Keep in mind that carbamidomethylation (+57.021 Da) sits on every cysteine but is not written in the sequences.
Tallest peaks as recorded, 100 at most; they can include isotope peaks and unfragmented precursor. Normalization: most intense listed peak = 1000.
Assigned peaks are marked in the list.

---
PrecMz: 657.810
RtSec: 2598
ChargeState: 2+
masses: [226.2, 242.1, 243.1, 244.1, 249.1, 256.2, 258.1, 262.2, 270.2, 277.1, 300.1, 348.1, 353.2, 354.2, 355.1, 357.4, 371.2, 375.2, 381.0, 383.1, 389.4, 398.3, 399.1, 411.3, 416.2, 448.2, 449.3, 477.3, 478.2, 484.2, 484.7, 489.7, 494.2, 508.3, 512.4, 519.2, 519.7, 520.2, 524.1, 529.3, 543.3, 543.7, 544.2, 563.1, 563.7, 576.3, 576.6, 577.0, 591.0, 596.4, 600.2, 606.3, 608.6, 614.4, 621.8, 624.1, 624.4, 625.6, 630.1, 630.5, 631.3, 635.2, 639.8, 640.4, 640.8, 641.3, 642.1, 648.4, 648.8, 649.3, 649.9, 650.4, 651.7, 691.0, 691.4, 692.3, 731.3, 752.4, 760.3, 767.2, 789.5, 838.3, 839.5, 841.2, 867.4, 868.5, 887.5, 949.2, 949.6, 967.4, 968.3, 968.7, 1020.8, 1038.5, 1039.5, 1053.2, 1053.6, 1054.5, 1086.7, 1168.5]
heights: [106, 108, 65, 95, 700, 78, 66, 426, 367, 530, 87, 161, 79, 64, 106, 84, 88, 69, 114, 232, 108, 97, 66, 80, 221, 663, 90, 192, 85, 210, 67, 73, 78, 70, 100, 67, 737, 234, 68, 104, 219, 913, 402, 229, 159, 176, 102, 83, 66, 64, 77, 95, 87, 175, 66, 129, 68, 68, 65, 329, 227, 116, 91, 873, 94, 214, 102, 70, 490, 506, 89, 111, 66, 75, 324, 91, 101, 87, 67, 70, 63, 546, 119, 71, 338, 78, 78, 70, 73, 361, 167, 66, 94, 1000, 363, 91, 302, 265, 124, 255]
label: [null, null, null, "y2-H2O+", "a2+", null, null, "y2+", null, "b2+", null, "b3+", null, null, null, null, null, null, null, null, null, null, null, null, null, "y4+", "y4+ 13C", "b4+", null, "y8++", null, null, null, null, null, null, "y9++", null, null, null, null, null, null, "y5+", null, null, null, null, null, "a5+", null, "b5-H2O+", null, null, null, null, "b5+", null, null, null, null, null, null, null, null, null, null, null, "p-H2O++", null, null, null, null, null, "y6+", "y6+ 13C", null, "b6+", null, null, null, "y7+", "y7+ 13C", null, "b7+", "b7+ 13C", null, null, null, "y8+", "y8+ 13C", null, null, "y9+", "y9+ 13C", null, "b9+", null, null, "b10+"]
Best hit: YLAEFKDGEDK (high, 99%)
Modified residues: none
Elemental formula: C59H87N13O21
Monoisotopic mass: 1313.6139 Da
Matched intensity: 46%
Backbone bonds with an ion: 8 of 10
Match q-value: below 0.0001
Taxon: Prymnesium parvum

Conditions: The biological material was derived from Prymnesium parvum. Conditions of this sample: strain: 12B1; material: lyophilized cell pellet; extract: tryptic peptides (urea/SDS lysate). Protein digestion was performed with trypsin. MS2 spectra: CID, acquired on Orbitrap Fusion. The fragment scans are low resolution (about ±0.5 m/z).